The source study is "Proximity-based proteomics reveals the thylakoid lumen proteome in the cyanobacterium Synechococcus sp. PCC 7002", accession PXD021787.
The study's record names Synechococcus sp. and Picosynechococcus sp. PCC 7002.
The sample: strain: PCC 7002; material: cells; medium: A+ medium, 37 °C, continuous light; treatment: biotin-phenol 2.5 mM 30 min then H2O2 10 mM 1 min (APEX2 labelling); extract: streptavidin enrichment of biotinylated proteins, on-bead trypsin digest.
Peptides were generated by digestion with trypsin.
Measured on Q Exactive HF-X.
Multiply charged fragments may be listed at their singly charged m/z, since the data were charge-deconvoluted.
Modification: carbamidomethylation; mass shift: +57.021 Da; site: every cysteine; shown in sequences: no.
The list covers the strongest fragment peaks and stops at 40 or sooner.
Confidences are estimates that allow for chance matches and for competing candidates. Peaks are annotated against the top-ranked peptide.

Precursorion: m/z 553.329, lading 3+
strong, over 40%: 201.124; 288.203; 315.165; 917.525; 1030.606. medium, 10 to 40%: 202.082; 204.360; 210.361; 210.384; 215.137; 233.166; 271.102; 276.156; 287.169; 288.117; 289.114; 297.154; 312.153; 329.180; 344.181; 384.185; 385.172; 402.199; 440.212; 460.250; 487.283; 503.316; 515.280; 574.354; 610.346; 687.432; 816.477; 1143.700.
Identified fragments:
201.124 → b(2)
202.082 → int(SN)
215.137 → int(LT)
271.102 → int(SNS-H2O)
276.156 → y(2)
287.169 → a(3)
289.114 → int(SNS)
297.154 → b(3)-H2O
315.165 → b(3)
344.181 → int(LTE)
384.185 → b(4)-H2O
385.172 → b(4)-NH3
402.199 → b(4)
487.283 → a(5)
503.316 → y(4)
515.280 → b(5)
574.354 → y(5)
610.346 → b(6)-H2O
687.432 → y(6)
816.477 → y(7)
917.525 → y(8)
1030.606 → y(9)
1143.700 → y(10)
Matches:
* LSNSLILTEIAKVEK (0.99)
Elemental formula: C74H132N18O24; Cleavages seen: 11 of 14; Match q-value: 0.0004; Source protein: Trigger factor (tig, B1XL18); Precursor neutral mass: 1656.965 Da; Order not shown by the fragments: L1-S2, K12-V13, E14-K15